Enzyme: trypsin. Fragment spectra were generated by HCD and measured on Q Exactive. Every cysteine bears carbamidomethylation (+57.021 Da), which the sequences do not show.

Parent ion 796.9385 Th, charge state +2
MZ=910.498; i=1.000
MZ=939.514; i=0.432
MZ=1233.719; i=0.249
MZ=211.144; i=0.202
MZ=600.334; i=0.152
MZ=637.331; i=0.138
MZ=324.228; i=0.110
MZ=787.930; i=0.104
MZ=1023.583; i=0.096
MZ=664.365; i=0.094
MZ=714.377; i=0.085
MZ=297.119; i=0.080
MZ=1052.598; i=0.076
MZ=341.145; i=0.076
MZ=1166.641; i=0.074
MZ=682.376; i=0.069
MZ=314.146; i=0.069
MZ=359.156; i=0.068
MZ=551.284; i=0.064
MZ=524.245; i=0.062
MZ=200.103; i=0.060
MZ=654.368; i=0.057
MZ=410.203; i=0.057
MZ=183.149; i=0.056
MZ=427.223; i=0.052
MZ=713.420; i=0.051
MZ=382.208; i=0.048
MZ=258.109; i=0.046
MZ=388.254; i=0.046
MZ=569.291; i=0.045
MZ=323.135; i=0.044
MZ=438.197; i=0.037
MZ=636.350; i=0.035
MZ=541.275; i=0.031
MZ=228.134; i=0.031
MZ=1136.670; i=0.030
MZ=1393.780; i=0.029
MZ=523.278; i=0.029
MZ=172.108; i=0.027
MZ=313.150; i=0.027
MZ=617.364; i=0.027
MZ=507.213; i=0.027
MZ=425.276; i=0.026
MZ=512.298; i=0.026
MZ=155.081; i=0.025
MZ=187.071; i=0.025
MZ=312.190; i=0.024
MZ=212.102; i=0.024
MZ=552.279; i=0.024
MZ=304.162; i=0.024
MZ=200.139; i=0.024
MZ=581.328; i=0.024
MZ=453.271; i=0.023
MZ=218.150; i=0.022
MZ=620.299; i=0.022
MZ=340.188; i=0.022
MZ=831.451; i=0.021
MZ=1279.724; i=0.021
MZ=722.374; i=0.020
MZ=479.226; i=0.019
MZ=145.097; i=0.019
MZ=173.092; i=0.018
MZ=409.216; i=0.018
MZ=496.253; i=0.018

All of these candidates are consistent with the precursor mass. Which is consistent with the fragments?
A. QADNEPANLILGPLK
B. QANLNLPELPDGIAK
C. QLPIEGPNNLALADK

Answer: B, QANLNLPELPDGIAK.

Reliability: near certain, 99%
What each peak is:
a2: 172.108
b2: 200.103
y2-H2O: 200.139
y2: 218.150
b3-NH3: 297.119
b3: 314.146
internal LPE: 340.188
y4: 388.254
b4-H2O: 409.216
b4-NH3: 410.203
internal LPEL: 453.271
b5-NH3: 524.245
b5: 541.275
y6: 600.334
b6-H2O: 636.350
b6-NH3: 637.331
y7: 713.420
prec-H2O 2+: 787.930
y9: 939.514
y10: 1052.598
y11: 1166.641
y12: 1279.724
Probably mixed in: EGATPLIPVPAIEER (2+), giving b2 187.071, b3 258.109, y2 304.162, b4 359.156, b6 569.291, b7 682.376, y6 714.377, y8 910.498, y9 1023.583, y10 1136.670, y11 1233.719